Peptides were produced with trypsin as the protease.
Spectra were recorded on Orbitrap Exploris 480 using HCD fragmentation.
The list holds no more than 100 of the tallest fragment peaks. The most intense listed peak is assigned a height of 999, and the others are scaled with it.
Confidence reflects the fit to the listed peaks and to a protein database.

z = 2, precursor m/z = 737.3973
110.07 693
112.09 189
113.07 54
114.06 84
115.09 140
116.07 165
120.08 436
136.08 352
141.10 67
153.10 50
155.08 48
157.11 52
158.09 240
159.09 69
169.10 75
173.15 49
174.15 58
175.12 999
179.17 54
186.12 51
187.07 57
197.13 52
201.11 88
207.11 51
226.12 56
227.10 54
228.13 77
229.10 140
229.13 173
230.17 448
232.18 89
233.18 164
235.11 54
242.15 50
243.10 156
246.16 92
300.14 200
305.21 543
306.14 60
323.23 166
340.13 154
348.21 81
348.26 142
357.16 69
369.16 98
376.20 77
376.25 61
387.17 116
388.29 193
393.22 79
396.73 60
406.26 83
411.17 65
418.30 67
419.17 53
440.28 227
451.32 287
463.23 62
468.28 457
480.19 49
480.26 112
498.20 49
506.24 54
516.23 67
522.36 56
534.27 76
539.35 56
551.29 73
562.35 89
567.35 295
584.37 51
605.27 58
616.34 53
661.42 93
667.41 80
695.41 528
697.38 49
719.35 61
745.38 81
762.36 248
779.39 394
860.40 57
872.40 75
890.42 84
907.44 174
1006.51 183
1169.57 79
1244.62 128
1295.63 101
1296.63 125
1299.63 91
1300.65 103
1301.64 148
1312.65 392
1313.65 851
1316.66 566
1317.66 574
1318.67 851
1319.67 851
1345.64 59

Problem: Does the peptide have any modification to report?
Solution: Yes. Modification(s): a TMTpro tag on the N-terminus.

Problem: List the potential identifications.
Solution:
1. (+304.21)-YVQPMASFAR | 99%

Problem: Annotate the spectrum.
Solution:
112.09	imm R-NH3
120.08	imm F
136.08	imm Y
157.11	y1-H2O
158.09	y1-NH3
175.12	y1
229.13	y2-NH3
246.16	y2
300.14	internal PMA
305.21	cleaved tag
306.14	internal ASF
357.16	internal QPM
376.20	y3-NH3
387.17	internal PMAS
393.22	y3
440.28	a1
463.23	y4-NH3
468.28	b1
480.26	y4
534.27	y5-NH3
539.35	a2
551.29	y5
567.35	b2
667.41	a3
695.41	b3
762.36	y7-NH3
779.39	y7
890.42	y8-NH3
907.44	y8
1006.51	y9

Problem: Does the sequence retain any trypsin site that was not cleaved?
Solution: None.

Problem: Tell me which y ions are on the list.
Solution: y1, y2, y3, y4, y5, y7, y8 and y9.

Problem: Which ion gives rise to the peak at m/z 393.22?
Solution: That's y3 at m/z 393.22, in other words the last 3 residues (FAR), charge 1+.

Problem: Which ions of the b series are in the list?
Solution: b1, b2 and b3.